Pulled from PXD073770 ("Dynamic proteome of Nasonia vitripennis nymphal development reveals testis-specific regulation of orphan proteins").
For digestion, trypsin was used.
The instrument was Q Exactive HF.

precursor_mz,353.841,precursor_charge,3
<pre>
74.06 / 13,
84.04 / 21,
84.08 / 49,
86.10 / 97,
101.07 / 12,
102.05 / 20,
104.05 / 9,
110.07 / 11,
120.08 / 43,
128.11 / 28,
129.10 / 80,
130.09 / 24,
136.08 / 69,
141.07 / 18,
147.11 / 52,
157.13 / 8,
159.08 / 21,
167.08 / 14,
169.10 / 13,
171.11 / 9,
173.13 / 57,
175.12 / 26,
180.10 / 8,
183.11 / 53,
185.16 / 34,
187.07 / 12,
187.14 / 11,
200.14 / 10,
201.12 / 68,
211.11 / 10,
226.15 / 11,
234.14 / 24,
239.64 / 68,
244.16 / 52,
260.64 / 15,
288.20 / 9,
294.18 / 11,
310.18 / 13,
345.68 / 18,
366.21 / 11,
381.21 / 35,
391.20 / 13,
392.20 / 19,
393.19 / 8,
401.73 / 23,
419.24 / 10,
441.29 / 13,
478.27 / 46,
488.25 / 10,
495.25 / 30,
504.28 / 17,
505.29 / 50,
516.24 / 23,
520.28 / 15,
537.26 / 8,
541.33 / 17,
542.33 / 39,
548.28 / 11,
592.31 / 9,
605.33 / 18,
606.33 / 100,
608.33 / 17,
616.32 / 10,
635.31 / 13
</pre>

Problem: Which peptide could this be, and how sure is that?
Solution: TREEYFSK
Estimated confidence: high
Lower-ranked matches: nothing close

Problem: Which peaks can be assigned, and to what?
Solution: 74.06 -> y1++ | 84.04 -> imm. E-H2O | 84.08 -> imm. K-NH3 | 102.05 -> imm. E | 120.08 -> imm. F | 129.10 -> y1-H2O | 130.09 -> y1-NH3 | 136.08 -> imm. Y | 147.11 -> y1 | 234.14 -> y2 | 381.21 -> y3 | 488.25 -> a4 | 516.24 -> b4